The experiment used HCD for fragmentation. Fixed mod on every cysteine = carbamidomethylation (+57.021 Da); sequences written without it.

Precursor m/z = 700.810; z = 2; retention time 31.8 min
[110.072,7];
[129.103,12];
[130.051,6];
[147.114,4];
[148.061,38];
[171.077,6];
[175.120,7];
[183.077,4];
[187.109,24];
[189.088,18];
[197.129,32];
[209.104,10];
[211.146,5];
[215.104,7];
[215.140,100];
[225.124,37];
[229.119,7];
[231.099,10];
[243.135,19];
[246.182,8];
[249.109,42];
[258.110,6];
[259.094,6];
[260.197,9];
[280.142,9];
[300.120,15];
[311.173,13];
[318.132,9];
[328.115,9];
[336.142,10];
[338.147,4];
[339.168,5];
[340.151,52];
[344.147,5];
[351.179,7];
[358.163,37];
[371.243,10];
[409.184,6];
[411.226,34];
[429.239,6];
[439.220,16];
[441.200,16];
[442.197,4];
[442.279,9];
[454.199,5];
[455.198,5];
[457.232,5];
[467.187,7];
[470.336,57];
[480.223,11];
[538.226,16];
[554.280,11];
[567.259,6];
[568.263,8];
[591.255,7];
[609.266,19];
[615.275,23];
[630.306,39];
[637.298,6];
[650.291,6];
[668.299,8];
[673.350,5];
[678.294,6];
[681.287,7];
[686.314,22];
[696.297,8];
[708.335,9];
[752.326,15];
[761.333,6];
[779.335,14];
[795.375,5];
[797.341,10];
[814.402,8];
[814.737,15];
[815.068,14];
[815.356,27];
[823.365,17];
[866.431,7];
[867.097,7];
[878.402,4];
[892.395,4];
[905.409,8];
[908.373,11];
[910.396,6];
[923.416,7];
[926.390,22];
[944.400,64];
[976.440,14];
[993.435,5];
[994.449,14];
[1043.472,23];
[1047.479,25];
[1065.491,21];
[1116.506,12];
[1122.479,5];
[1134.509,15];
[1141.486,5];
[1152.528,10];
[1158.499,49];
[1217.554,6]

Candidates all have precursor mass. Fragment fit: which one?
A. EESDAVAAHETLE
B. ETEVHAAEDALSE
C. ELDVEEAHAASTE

Answer: C

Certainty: secure, 99%
Interpreted peaks: H immonium (110.07), y1-H2O (130.05), y1 (148.06), internal-ST-H2O (171.08), internal-DV-CO (187.11), internal-ST (189.09), internal-AH (209.10), internal-DV (215.10), a2 (215.14), b2-H2O (225.12), internal-LD (229.12), y2-H2O (231.10), b2 (243.14), y2 (249.11), internal-EE (259.09), internal-AHA (280.14), y3-H2O (318.13), y3 (336.14), internal-EAH (338.15), b3-H2O (340.15), internal-DVE (344.15), internal-AHAA (351.18), b3 (358.16), internal-EAHA (409.18), a4 (429.24), b4-H2O (439.22), b4 (457.23), b5-H2O (568.26), y6 (615.28), y7-H2O (668.30), y7 (686.31), y8-H2O (797.34), y8 (815.36), b8-H2O (905.41), b8 (923.42), y9-H2O (926.39), y9 (944.40), b9-H2O (976.44), b9 (994.45), y10 (1043.47), b10-H2O (1047.48), b10 (1065.49), b11-H2O (1134.51), b11 (1152.53), y11 (1158.50)